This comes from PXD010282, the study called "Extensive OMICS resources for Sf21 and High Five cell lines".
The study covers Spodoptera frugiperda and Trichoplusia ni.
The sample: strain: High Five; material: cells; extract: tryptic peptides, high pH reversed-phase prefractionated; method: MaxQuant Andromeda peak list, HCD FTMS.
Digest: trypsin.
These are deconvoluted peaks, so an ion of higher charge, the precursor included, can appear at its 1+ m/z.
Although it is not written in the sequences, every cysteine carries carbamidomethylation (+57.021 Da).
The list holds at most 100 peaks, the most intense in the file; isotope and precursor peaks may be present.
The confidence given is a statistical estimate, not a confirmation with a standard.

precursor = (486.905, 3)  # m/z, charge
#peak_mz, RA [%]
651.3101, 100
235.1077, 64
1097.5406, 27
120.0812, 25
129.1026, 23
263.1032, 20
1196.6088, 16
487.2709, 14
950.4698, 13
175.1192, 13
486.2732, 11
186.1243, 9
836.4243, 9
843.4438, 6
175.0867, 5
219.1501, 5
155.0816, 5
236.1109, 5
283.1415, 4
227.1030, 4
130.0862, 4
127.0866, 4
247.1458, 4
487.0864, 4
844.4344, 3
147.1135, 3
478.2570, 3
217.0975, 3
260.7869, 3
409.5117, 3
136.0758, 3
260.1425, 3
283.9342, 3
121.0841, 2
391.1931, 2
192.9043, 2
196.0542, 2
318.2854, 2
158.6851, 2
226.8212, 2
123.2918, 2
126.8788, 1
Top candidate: DFVFNGKPYTDR [near certain, 99%]
Modified residues: none
Molecular formula: C67H95N17O20
Calculated monoisotopic mass: 1457.6939 Da
Cleavages seen: 7 of 11
Protein match: Uncharacterized protein LOC113496960 (LOC113496960, A0A7E5VV66)
Protein positions: 229-240
Taxon: Trichoplusia ni
Residues whose order the peaks leave open: D1-F2, G6-K7, P8-Y9, T10-D11
Interpreted peaks: 175.1192 [y1]; 391.1931 [y3]; 651.3101 [y5]; 836.4243 [y7]; 950.4698 [y8]; 1097.5406 [y9]; 1196.6088 [y10]; 263.1032 [b2]; 235.1077 [a2]; 186.1243 [internal GK]; 219.1501 [internal FV-CO]; 247.1458 [internal FV]; 120.0812 [imm. F]; 136.0758 [imm. Y]; 121.0841 [imm. F isotope]; 236.1109 [a2 isotope]